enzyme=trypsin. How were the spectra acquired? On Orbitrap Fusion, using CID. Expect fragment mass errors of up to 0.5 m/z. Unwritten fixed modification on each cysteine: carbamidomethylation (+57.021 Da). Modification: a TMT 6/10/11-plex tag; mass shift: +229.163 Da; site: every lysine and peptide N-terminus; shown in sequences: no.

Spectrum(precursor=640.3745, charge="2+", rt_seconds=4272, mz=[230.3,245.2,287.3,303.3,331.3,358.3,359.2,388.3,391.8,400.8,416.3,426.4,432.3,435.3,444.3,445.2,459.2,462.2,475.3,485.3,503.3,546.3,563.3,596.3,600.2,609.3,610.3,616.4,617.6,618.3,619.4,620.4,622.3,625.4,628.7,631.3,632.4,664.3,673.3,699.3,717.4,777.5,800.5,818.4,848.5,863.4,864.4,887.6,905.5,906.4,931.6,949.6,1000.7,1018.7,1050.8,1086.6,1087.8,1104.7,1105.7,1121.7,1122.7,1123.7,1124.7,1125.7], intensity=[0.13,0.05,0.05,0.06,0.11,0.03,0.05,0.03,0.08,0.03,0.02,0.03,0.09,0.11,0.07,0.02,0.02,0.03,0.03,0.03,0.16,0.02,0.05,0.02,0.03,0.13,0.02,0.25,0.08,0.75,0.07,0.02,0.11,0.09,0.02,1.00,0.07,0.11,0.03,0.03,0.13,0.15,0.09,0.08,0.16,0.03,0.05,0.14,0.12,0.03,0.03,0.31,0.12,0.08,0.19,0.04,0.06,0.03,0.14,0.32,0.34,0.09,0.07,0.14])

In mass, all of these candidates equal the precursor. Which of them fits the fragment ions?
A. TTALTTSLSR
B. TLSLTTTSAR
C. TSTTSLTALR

The answer is TTALTTSLSR, option A.

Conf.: confident, 99%
Peak assignments: 245.2 = y2-NH3+ | 303.3 = a1+ | 331.3 = b1+ | 358.3 = y3-NH3+ | 432.3 = b2+ | 444.3 = y4-H2O+ | 462.2 = y4+ | 485.3 = b3-H2O+ | 503.3 = b3+ | 546.3 = y5-NH3+ | 563.3 = y5+ | 616.4 = b4+ | 631.3 = precursor-H2O++ | 664.3 = y6+ | 717.4 = b5+ | 777.5 = y7+ | 800.5 = b6-H2O+ | 818.4 = b6+ | 848.5 = y8+ | 887.6 = b7-H2O+ | 905.5 = b7+ | 906.4 = b7+ M+1 | 949.6 = y9+ | 1018.7 = b8+ | 1105.7 = b9+